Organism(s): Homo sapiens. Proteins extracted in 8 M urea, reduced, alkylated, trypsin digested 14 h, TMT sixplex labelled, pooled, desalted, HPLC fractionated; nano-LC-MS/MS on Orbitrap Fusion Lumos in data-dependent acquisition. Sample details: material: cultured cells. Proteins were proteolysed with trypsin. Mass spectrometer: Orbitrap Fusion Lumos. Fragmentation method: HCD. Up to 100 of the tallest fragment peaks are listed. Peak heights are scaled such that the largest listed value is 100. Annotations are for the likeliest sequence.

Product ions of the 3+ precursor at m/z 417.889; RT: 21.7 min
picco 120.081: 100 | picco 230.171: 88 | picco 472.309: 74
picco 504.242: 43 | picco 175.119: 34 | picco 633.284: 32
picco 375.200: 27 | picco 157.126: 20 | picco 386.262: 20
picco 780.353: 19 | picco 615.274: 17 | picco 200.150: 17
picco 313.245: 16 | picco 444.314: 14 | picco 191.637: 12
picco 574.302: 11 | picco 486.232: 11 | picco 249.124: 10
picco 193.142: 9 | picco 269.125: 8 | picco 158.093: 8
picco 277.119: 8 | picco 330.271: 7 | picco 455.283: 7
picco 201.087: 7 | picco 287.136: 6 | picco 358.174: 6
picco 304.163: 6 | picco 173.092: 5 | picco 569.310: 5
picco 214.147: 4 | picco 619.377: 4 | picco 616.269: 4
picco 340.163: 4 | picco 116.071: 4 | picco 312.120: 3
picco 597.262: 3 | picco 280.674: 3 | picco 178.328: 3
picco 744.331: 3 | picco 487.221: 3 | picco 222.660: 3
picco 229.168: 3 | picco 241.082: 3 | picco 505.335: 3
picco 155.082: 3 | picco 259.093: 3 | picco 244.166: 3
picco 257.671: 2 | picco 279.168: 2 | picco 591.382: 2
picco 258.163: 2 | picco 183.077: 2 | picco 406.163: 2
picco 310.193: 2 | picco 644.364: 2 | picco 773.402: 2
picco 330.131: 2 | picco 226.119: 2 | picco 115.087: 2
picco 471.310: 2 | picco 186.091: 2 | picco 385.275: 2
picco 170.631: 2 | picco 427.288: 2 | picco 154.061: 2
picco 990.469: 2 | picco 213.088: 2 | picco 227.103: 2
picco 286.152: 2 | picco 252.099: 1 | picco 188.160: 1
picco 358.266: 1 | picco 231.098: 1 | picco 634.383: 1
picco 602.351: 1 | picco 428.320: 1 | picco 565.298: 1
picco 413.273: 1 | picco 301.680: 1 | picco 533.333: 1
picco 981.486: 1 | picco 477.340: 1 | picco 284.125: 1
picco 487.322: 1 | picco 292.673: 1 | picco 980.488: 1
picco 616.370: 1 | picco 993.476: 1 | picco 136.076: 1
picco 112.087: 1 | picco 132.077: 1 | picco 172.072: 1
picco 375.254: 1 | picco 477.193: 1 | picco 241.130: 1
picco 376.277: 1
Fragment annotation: y1+ at 175.119 | y2+ at 304.163 | y3+ at 375.200 | y4+ at 504.242 | y5+ at 633.284 | y6+ at 780.353 | y7++ at 569.310 | b2+ at 472.309 | b3+ at 619.377 | b3++ at 310.193 | y1-NH3+ at 158.093 | y2-H2O+ at 286.152 | y2-NH3+ at 287.136 | y3-NH3+ at 358.174 | y4-H2O+ at 486.232 | y4-NH3+ at 487.221 | y5-H2O+ at 615.274 | b2-NH3+ at 455.283 | b3-NH3+ at 602.351 | b3-NH3++ at 301.680 | a2+ at 444.314 | a3+ at 591.382 | EA-CO internal at 173.092 | EA-H2O internal at 183.077 | EA internal at 201.087 | EE-CO internal at 231.098 | EE-H2O internal at 241.082 | FE-CO internal at 249.124 | EE internal at 259.093 | FE internal at 277.119 | EEA-H2O internal at 312.120 | EEA internal at 330.131 | FEE internal at 406.163 | K(+229.16)F-CO internal at 477.340 | K(+229.16)F internal at 505.335 | R-NH3 immonium at 112.087 | F immonium at 120.081 | cleaved tag at 230.171
Suggested sequence: NK(+229.16)FEEAER
Assignment confidence: very strong, 99%
PTMs: a TMT 6/10/11-plex tag on K2 | Calculated mass: 1250.6458 Da | Intensity explained: 72% | Backbone bonds with an ion: 7 of 7 | Source protein: Glucosidase 2 subunit beta (PRKCSH, P14314) | Neutral mass: 1250.645 Da